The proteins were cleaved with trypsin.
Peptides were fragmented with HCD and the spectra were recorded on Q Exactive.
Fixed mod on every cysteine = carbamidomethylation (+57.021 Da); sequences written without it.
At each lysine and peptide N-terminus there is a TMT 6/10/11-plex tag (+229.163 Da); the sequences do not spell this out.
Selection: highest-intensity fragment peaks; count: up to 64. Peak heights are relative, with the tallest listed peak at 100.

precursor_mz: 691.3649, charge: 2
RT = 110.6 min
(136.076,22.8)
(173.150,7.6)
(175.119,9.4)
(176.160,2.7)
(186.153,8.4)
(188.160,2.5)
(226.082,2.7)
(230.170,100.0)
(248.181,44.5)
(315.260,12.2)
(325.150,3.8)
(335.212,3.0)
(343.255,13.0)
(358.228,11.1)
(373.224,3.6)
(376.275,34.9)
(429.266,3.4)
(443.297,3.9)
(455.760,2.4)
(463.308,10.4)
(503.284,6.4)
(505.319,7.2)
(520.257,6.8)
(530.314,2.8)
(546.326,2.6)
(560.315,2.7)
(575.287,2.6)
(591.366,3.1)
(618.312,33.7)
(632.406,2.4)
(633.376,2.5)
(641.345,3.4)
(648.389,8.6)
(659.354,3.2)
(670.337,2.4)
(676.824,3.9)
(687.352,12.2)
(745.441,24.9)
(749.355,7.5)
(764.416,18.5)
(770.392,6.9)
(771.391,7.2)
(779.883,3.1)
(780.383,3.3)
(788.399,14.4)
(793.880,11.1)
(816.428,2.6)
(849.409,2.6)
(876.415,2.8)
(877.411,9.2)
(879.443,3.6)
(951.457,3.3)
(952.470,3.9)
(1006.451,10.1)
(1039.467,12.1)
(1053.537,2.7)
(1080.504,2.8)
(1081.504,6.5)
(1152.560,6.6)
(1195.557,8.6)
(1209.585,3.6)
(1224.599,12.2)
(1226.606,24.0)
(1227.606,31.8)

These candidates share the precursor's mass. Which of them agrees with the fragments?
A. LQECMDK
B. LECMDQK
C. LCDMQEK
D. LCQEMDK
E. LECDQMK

LCDMQEK, option C. The b and y ions that match come to 4 for A, 4 for B, 12 for C, 6 for D and 4 for E.

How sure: near certain, 99%
Matched peaks: 230.170 -> tag ion | 315.260 -> a1 | 343.255 -> b1 | 376.275 -> y1 | 503.284 -> b2 | 505.319 -> y2 | 618.312 -> b3 | 633.376 -> y3 | 749.355 -> b4 | 764.416 -> y4 | 849.409 -> a5 | 877.411 -> b5 | 879.443 -> y5 | 1006.451 -> b6 | 1039.467 -> y6